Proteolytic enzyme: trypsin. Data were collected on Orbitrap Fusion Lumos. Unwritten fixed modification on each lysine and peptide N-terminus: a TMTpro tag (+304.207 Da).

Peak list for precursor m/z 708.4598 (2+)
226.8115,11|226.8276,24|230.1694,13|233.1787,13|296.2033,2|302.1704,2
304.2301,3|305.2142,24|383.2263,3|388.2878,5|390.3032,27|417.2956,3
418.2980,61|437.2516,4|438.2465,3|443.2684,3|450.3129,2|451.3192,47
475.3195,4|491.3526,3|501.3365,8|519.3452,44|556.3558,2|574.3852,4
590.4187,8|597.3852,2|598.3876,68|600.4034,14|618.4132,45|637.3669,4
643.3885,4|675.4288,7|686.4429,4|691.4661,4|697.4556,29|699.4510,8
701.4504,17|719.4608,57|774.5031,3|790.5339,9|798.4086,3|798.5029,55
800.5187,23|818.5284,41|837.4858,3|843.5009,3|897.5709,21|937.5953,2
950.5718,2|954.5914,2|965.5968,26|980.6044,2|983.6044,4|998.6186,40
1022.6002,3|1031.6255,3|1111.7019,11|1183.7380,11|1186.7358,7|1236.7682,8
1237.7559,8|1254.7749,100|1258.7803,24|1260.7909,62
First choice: LTVTVFK [50%]; ITVTVFK [50%]
The sequence fits with Ile and with Leu.
Neutral mass: 1414.905 Da
Assignments for the leading candidate: 302.1704 is internal TVT; 305.2142 is intact tag; 390.3032 is a1; 418.2980 is b1; 451.3192 is y1; 491.3526 is a2; 501.3365 is b2-H2O; 519.3452 is b2; 590.4187 is a3; 598.3876 is y2; 600.4034 is b3-H2O; 618.4132 is b3; 691.4661 is a4; 697.4556 is y3; 699.4510 is precursor-H2O++; 701.4504 is b4-H2O; 719.4608 is b4; 790.5339 is a5; 798.5029 is y4; 800.5187 is b5-H2O; 818.5284 is b5; 897.5709 is y5; 965.5968 is b6; 980.6044 is y6-H2O; 998.6186 is y6